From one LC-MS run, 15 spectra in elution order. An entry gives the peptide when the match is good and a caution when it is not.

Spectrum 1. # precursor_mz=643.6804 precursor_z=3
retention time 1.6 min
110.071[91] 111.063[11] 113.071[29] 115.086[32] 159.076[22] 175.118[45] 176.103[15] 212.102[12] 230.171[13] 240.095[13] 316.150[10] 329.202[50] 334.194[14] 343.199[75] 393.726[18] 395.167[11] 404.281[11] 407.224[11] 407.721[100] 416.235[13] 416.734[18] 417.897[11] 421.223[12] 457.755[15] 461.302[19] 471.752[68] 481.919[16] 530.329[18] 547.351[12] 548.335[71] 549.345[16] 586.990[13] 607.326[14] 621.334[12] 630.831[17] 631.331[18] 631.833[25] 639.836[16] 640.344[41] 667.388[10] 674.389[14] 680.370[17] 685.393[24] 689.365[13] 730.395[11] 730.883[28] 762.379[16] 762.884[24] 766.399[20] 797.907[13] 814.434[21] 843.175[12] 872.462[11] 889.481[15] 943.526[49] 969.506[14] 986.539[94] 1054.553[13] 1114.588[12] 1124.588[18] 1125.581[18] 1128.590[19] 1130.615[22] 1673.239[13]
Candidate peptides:
- [TMTpro]-VGSHEQPSGATLQ[Deamidated]RR picked at isotope +1 (90%)
Source protein: Protein MTSS 2 (MTSS2, Q765P7); Precursor neutral mass: 1928.019 Da (M+1 peak); Order taken from the database: S8-A10, T11-R14
Labelled peaks: 110.071 -> immonium H, 175.118 -> y1, 334.194 -> b4-H2O++, 343.199 -> b4++, 395.167 -> HEQ internal, 404.281 -> b1, 407.721 -> b5++, 461.302 -> b2, 471.752 -> b6++, 530.329 -> b3-H2O, 548.335 -> b3, 667.388 -> b4-H2O, 674.389 -> y5, 685.393 -> b4, 814.434 -> b5, 872.462 -> y8-NH3, 889.481 -> y8, 969.506 -> y9-NH3, 986.539 -> y9, 1114.588 -> y10

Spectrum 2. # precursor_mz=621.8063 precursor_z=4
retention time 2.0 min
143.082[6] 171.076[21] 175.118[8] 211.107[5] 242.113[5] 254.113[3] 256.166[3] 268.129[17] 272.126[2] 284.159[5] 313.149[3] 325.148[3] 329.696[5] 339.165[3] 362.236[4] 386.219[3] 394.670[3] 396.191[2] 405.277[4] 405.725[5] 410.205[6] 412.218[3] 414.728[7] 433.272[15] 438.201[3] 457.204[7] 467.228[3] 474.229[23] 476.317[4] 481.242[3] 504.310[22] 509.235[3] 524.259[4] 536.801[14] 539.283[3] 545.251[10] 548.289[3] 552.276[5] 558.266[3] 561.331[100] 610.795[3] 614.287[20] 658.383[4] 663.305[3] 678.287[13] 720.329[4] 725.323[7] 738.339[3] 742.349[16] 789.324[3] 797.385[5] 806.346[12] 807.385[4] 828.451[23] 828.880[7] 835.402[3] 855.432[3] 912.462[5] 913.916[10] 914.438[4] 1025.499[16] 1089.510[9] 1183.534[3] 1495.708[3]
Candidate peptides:
- [TMTpro]-GAAGPP[Oxidation]GPP[Oxidation]GAAGTP[Oxidation]GLQGM[Oxidation]P[Oxidation]GER (35%)
Precursor neutral mass: 2483.196 Da
Labelled peaks: 143.082 -> AA internal, 171.076 -> P[Oxidation]G internal, 175.118 -> y1, 211.107 -> PP[Oxidation] internal, 242.113 -> P[Oxidation]GA internal, 254.113 -> GTP[Oxidation]-H2O internal, 268.129 -> GPP[Oxidation] internal, 272.126 -> GTP[Oxidation] internal, 284.159 -> P[Oxidation]GL internal, 313.149 -> P[Oxidation]GAA internal, 325.148 -> GPP[Oxidation]G internal, 339.165 -> AGPP[Oxidation] internal, 362.236 -> b1, 394.670 -> y7-H2O++, 405.277 -> a2, 410.205 -> PP[Oxidation]GAA internal, 412.218 -> P[Oxidation]GLQ internal, 433.272 -> b2, 438.201 -> P[Oxidation]GPP[Oxidation]G internal, 457.204 -> y4-NH3, 467.228 -> PP[Oxidation]GAAG internal, 474.229 -> y4, 476.317 -> a3, 504.310 -> b3, 509.235 -> P[Oxidation]GPP[Oxidation]GA internal, 545.251 -> y10++, 561.331 -> b4, 614.287 -> y6-CH4SO, 658.383 -> b5, 678.287 -> y6, 742.349 -> y7-CH4SO, 789.324 -> y7-NH3, 806.346 -> y7, 828.451 -> b7, 828.880 -> y17++, 855.432 -> y8-CH4SO, 913.916 -> y19++, 1025.499 -> y10-CH4SO, 1495.708 -> y16-CH4SO

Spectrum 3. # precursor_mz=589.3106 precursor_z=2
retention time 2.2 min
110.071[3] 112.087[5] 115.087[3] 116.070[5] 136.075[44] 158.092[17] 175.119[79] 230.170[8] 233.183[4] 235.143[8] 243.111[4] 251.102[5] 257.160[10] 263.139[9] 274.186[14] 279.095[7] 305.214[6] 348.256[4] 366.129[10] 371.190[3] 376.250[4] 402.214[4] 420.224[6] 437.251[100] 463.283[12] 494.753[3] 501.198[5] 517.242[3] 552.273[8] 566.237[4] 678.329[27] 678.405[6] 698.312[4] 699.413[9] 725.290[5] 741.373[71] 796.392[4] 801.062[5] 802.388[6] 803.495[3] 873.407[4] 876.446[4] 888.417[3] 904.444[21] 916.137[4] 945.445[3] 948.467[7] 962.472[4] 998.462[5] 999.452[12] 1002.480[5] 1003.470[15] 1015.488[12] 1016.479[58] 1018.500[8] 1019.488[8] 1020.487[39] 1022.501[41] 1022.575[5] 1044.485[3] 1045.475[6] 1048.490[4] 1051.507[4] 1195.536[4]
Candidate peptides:
- [TMTpro]-ASYDYVR (99%)
Source protein: Plectin (PLEC, Q15149); Precursor neutral mass: 1176.607 Da; Specificity: one end was not made by the enzyme; Order taken from the database: none
Labelled peaks: 112.087 -> immonium R-NH3, 136.075 -> immonium Y, 158.092 -> y1-NH3, 175.119 -> y1, 235.143 -> YV-CO internal, 251.102 -> SY internal, 257.160 -> y2-NH3, 263.139 -> YV internal, 274.186 -> y2, 279.095 -> YD internal, 305.214 -> intact tag, 348.256 -> a1, 366.129 -> SYD internal, 376.250 -> b1, 420.224 -> y3-NH3, 437.251 -> y3, 463.283 -> b2, 552.273 -> y4, 698.312 -> y5-NH3, 741.373 -> b4, 876.446 -> a5, 904.444 -> b5

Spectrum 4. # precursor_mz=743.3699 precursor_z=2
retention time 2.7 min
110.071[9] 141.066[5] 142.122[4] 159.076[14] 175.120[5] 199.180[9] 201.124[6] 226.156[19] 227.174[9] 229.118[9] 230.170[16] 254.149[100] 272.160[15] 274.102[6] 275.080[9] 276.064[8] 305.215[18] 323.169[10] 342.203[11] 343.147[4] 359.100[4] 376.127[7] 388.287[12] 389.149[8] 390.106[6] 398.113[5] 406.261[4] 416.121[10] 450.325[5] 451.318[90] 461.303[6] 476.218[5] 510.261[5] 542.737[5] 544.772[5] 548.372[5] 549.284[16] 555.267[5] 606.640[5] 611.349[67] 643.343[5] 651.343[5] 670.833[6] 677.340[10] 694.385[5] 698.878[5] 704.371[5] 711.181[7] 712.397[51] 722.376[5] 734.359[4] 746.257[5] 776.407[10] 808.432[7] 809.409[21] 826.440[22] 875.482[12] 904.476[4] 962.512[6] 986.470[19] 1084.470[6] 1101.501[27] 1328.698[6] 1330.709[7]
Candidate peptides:
- GTILDC[Carbamidomethyl]NTC[Carbamidomethyl]K[TMTpro] (99%)
Source protein: Integrin alpha-1 (ITGA1, P56199); Precursor neutral mass: 1484.725 Da; Order taken from the database: G1-T2
Labelled peaks: 141.066 -> b2-H2O, 159.076 -> b2, 199.180 -> IL-CO internal, 201.124 -> LD-CO internal, 227.174 -> IL internal, 229.118 -> LD internal, 254.149 -> b3-H2O, 272.160 -> b3, 275.080 -> C[Carbamidomethyl]N internal, 276.064 -> DC[Carbamidomethyl] internal, 305.215 -> intact tag, 342.203 -> ILD internal, 376.127 -> C[Carbamidomethyl]NT internal, 389.149 -> LDC[Carbamidomethyl] internal, 390.106 -> DC[Carbamidomethyl]N internal, 451.318 -> y1, 542.737 -> y6-NH3++, 611.349 -> y2, 694.385 -> y3-H2O, 712.397 -> y3, 734.359 -> precursor-H2O++, 808.432 -> y4-H2O, 809.409 -> y4-NH3, 826.440 -> y4, 986.470 -> y5, 1084.470 -> y6-NH3, 1101.501 -> y6

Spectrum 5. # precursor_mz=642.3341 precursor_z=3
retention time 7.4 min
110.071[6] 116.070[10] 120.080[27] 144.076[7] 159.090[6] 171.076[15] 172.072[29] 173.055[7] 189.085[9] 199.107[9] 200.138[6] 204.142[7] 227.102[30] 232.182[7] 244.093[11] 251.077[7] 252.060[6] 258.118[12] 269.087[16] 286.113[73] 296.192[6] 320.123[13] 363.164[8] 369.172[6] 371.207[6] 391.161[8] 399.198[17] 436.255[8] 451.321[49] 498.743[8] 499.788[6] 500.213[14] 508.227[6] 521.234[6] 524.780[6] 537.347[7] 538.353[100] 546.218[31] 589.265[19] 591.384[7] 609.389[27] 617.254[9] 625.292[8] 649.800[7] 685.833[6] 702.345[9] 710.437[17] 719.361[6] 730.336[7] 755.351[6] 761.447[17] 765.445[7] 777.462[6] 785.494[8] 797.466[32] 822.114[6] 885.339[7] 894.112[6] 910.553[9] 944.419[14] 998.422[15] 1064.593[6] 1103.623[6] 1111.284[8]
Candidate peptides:
- NGNLPEFGDAISTASK[TMTpro] (99%)
Source protein: Talin-1 (TLN1, Q9Y490); Precursor neutral mass: 1923.980 Da; Order taken from the database: N1-G2, P5-E6, F7-D9
Labelled peaks: 120.080 -> immonium F, 144.076 -> a2, 171.076 -> ST-H2O internal, 172.072 -> b2, 173.055 -> GD internal, 189.085 -> ST internal, 199.107 -> PE-CO internal, 227.102 -> PE internal, 244.093 -> GDA internal, 258.118 -> a3, 269.087 -> b3-NH3, 286.113 -> b3, 296.192 -> y3-H2O++, 320.123 -> FGD internal, 371.207 -> a4, 391.161 -> FGDA internal, 399.198 -> b4, 451.321 -> y1, 538.353 -> y2, 546.218 -> PEFGD internal, 591.384 -> y3-H2O, 609.389 -> y3, 617.254 -> PEFGDA internal, 625.292 -> b6, 710.437 -> y4, 797.466 -> y5, 910.553 -> y6, 944.419 -> b9, 998.422 -> b10-NH3

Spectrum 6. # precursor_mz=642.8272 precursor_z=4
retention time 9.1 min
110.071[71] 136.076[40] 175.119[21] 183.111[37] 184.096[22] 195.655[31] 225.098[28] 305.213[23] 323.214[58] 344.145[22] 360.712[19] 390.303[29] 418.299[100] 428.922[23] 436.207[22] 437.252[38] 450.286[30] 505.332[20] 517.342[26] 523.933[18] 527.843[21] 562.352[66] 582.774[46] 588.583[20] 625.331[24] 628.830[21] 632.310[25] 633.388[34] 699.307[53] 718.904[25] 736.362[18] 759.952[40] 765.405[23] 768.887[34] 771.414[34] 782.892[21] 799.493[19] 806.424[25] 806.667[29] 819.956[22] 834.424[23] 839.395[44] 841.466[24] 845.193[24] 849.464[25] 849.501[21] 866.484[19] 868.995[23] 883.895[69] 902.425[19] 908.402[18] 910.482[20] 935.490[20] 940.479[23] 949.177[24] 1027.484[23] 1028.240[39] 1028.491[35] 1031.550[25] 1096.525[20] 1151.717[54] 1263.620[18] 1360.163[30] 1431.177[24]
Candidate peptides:
- [TMTpro]-ISGASEK[Succinyl]DIVHSGLAYTMER (85%)
Source protein: Glutamate dehydrogenase 1, mitochondrial (GLUD1, P00367); Precursor neutral mass: 2567.280 Da; Order taken from the database: S5-E6, K7-I9, S12-A15, Y16-E19
Labelled peaks: 110.071 -> immonium H, 136.076 -> immonium Y, 175.119 -> y1, 305.213 -> intact tag, 390.303 -> a1, 418.299 -> b1, 437.252 -> IVHS internal, 505.332 -> b2, 562.352 -> b3, 582.774 -> y10++, 632.310 -> y11++, 633.388 -> b4, 699.307 -> y5, 771.414 -> b11++, 806.424 -> b12-NH3++, 834.424 -> b13-H2O++, 849.464 -> b6, 935.490 -> b15++, 1027.484 -> y9, 1263.620 -> y11

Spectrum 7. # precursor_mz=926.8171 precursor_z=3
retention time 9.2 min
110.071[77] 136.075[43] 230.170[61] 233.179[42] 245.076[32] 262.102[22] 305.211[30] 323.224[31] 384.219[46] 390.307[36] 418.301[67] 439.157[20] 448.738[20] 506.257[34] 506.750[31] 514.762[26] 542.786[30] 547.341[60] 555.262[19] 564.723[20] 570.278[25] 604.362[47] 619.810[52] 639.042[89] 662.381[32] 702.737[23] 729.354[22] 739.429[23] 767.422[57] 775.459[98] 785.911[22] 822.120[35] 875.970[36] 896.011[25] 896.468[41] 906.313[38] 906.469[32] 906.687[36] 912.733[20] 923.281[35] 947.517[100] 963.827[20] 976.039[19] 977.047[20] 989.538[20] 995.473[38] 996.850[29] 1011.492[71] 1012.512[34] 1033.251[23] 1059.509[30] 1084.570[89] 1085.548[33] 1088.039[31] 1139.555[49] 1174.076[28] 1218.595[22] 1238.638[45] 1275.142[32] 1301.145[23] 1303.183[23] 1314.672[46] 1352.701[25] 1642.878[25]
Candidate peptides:
- [TMTpro]-IEGYEDQVLITEHGDLGN[Ammonia-loss]GK[TMTpro] (70%)
Precursor neutral mass: 2777.429 Da
Labelled peaks: 110.071 -> immonium H, 136.075 -> immonium Y, 245.076 -> ED internal, 390.307 -> a1, 418.301 -> b1, 439.157 -> EHGD internal, 542.786 -> y8++, 547.341 -> b2, 604.362 -> b3, 662.381 -> y4, 739.429 -> a4, 767.422 -> b4, 775.459 -> y5, 875.970 -> y14-NH3++, 896.468 -> b5, 947.517 -> y7, 1011.492 -> b6, 1084.570 -> y8, 1088.039 -> y17++, 1139.555 -> b7, 1238.638 -> b8, 1314.672 -> y10

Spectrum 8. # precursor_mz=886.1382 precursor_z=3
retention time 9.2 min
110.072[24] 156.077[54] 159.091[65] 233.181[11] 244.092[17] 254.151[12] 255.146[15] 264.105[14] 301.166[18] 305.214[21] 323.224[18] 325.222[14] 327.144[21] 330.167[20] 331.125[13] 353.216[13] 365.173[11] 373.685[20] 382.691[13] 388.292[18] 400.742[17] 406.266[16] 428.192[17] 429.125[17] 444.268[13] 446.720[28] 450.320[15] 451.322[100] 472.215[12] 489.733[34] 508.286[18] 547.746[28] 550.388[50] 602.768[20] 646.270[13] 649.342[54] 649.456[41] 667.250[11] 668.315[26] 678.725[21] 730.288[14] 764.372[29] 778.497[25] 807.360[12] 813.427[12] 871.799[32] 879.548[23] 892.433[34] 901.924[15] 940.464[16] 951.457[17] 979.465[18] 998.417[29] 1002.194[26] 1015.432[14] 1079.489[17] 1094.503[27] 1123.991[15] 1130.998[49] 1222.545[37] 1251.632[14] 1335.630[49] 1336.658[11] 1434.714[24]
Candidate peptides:
- [TMTpro]-TNEDQSDQLVWRTEVVK[TMTpro] picked at isotope +1 (85%)
Source protein: Copine-6 (CPNE6, O95741); Precursor neutral mass: 2655.393 Da (M+1 peak); Order taken from the database: N2-E3, W11-R12
Labelled peaks: 159.091 -> immonium W, 305.214 -> intact tag, 330.167 -> TEV internal, 331.125 -> DQS internal, 406.266 -> b1, 451.322 -> y1, 550.388 -> y2, 649.342 -> b3, 649.456 -> y3, 764.372 -> b4, 778.497 -> y4, 879.548 -> y5, 892.433 -> b5, 979.465 -> b6, 1094.503 -> b7, 1222.545 -> b8, 1335.630 -> b9, 1434.714 -> b10

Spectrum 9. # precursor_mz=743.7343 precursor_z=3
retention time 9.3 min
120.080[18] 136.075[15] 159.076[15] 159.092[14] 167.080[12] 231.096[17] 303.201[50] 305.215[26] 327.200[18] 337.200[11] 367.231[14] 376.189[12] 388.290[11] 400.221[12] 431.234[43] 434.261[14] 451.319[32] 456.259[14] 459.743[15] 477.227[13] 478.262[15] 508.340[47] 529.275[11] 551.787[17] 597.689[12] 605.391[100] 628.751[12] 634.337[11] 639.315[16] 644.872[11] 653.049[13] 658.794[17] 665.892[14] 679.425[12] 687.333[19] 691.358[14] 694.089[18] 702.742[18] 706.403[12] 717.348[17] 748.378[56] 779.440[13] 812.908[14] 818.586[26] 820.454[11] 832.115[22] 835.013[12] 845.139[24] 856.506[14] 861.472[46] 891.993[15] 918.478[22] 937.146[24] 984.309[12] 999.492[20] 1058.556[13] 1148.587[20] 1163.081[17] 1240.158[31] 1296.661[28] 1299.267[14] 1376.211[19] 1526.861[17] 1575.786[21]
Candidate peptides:
- [TMTpro]-EEAGGLGTEFSELPGK[TMTpro] (99%)
Source protein: Nestin (NES, P48681); Precursor neutral mass: 2228.181 Da; Specificity: one end was not made by the enzyme; Order taken from the database: E2-A3, T8-E9, F10-L13
Labelled peaks: 120.080 -> immonium F, 303.201 -> y3++, 305.215 -> intact tag, 434.261 -> b1, 451.319 -> y1, 508.340 -> y2, 605.391 -> y3, 634.337 -> b3, 691.358 -> b4, 748.378 -> b5, 861.472 -> b6, 918.478 -> b7, 1148.587 -> b9

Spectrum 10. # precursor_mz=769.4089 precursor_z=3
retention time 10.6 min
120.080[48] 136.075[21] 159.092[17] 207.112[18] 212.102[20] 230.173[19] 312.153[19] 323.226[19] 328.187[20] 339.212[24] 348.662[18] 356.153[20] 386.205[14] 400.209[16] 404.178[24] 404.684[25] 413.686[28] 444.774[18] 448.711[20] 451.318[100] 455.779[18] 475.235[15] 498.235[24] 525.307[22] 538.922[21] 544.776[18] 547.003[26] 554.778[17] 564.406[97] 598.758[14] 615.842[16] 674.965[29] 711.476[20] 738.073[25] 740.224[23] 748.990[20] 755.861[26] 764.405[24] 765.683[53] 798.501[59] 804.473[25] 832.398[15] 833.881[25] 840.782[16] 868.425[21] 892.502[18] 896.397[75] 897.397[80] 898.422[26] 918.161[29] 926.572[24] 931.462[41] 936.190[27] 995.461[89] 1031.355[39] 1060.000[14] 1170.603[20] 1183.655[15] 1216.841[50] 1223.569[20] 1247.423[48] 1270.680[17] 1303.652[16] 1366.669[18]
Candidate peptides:
- [TMTpro]-M[Oxidation]EDEAVLDRGASFLK[TMTpro] picked at isotope +1 (90%)
Source protein: Electrogenic sodium bicarbonate cotransporter 1 (SLC4A4, Q9Y6R1); Precursor neutral mass: 2305.205 Da (M+1 peak); Order taken from the database: M1-A5, L7-D8, G10-A11
Labelled peaks: 120.080 -> immonium F, 328.187 -> VLD internal, 451.318 -> y1, 564.406 -> y2, 711.476 -> y3, 798.501 -> y4, 832.398 -> b5-CH4SO, 896.397 -> b5, 897.397 -> b5 M+1, 926.572 -> y6, 931.462 -> b6-CH4SO, 995.461 -> b6, 1223.569 -> b8

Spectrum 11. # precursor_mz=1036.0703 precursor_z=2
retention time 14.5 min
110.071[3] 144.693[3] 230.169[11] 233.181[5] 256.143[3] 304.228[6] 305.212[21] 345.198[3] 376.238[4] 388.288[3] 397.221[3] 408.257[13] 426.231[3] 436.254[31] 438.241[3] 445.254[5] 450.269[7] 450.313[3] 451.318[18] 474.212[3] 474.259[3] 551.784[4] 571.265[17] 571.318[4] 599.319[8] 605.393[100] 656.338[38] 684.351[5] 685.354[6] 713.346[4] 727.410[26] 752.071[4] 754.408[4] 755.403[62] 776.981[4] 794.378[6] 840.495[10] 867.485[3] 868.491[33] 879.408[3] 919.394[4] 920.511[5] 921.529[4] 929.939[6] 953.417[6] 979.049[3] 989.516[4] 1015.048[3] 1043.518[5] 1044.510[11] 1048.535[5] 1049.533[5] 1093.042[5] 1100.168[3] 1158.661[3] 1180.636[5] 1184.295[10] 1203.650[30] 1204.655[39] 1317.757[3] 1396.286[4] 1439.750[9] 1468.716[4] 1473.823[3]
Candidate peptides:
- [TMTpro]-MYGVLPWN[Ammonia-loss]AFPGK[TMTpro] (65%)
Precursor neutral mass: 2070.126 Da
Labelled peaks: 305.212 -> intact tag, 397.221 -> LPW internal, 408.257 -> a1, 436.254 -> b1, 451.318 -> y1, 571.318 -> a2, 599.319 -> b2, 605.393 -> y3, 656.338 -> b3, 727.410 -> a4, 755.403 -> b4, 840.495 -> a5, 868.491 -> b5, 920.511 -> y6, 1203.650 -> y8, 1204.655 -> y8 M+1

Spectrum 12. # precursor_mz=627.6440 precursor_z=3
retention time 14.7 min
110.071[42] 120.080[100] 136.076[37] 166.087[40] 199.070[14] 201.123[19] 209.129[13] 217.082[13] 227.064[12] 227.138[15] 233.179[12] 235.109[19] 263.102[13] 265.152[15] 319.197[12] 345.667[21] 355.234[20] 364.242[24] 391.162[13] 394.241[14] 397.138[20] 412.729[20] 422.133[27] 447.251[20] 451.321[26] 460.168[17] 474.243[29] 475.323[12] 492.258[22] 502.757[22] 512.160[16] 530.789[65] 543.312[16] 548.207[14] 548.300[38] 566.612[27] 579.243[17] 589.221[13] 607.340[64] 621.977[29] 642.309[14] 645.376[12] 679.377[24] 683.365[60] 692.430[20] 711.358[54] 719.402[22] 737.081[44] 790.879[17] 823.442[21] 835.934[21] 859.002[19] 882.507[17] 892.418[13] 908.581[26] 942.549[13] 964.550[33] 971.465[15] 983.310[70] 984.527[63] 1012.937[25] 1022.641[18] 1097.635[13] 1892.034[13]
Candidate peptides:
- [TMTpro]-ENYLSEQDFVSVF (50%)
Precursor neutral mass: 1879.910 Da
Labelled peaks: 120.080 -> immonium F, 136.076 -> immonium Y, 166.087 -> y1, 265.152 -> y2, 391.162 -> QDF internal, 460.168 -> SEQD internal, 548.300 -> b2, 621.977 -> precursor-NH3+++, 683.365 -> a3, 711.358 -> b3

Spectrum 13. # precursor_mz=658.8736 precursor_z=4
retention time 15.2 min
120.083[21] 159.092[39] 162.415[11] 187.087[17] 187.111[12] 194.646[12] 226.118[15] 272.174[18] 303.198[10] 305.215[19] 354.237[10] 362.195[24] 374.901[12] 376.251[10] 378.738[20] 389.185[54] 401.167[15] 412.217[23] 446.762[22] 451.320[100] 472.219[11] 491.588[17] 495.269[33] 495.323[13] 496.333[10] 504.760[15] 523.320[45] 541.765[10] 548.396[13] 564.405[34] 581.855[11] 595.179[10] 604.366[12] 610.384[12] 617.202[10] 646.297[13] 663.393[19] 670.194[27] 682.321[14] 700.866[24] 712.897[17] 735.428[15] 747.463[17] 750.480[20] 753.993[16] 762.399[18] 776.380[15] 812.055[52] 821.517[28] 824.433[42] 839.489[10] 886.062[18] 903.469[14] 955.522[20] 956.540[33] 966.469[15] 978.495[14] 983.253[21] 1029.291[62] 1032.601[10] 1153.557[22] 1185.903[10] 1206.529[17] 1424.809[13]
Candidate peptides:
- [TMTpro]-AFMSTLLINQPQYAWLK[TMTpro] (90%)
Source protein: Alpha-aminoadipic semialdehyde dehydrogenase (ALDH7A1, P49419); Precursor neutral mass: 2631.465 Da; Specificity: one end was not made by the enzyme; Order taken from the database: M3-L6, L7-Y13
Labelled peaks: 120.083 -> immonium F, 159.092 -> immonium W, 305.215 -> intact tag, 376.251 -> b1, 389.185 -> PQY internal, 451.320 -> y1, 495.323 -> a2, 523.320 -> b2, 564.405 -> y2, 646.297 -> PQYAW internal, 750.480 -> y3, 821.517 -> y4, 824.433 -> b5-H2O, 839.489 -> y11++, 955.522 -> b6

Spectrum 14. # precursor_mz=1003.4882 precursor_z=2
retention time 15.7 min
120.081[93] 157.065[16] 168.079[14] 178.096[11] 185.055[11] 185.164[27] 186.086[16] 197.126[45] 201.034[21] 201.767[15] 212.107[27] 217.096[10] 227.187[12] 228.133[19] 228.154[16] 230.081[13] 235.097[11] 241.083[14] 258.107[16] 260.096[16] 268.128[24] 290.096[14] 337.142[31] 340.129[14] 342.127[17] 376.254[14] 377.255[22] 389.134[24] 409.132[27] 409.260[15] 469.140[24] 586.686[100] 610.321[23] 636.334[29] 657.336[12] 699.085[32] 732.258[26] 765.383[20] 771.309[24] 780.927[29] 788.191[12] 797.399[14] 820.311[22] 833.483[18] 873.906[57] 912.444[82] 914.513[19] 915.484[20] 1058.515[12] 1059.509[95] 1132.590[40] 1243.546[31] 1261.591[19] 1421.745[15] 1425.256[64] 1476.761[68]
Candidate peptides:
- [TMTpro]-AMEEFFSDSGELVQI (55%)
Precursor neutral mass: 2004.962 Da
Labelled peaks: 120.081 -> immonium F, 376.254 -> b1, 389.134 -> DSGE internal, 636.334 -> b3, 765.383 -> b4, 912.444 -> b5, 1059.509 -> b6, 1243.546 -> b8-H2O, 1261.591 -> b8

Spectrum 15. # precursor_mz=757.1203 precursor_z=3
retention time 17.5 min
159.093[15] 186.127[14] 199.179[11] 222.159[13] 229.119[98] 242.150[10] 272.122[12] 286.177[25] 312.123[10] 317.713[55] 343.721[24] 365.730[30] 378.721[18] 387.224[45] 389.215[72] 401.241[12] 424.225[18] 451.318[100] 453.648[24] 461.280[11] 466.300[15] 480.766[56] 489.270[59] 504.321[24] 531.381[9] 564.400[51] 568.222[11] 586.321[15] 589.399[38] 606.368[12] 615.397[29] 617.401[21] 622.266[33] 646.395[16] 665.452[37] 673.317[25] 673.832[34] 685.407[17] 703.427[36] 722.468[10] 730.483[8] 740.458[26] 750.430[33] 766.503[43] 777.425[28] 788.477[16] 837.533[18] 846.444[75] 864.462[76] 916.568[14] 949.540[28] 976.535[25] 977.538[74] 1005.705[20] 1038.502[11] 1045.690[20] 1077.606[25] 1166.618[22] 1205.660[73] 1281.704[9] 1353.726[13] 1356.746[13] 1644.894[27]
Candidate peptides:
- [TMTpro]-AQIC[Carbamidomethyl]SLVELLATTLK[TMTpro] picked at isotope +1 (99%)
Source protein: Conserved oligomeric Golgi complex subunit 1 (COG1, Q8WTW3); Precursor neutral mass: 2268.339 Da (M+1 peak); Order taken from the database: A1-I3, V7-E8
Labelled peaks: 286.177 -> LAT internal, 387.224 -> LATT internal, 451.318 -> y1, 564.400 -> y2, 589.399 -> a3, 617.401 -> b3, 665.452 -> y3, 766.503 -> y4, 777.425 -> b4, 837.533 -> y5, 846.444 -> b5-H2O, 864.462 -> b5, 949.540 -> a6, 977.538 -> b6, 1045.690 -> y7-H2O, 1205.660 -> b8

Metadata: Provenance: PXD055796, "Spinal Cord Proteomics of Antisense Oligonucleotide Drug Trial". Source organism: Homo sapiens. The sample: run type: fraction series; material: spinal cord tissue; extract: high-pH reversed-phase peptide fraction; fraction: 58. The peptides come from proteins digested with trypsin. Measured on Orbitrap Astral (HCD).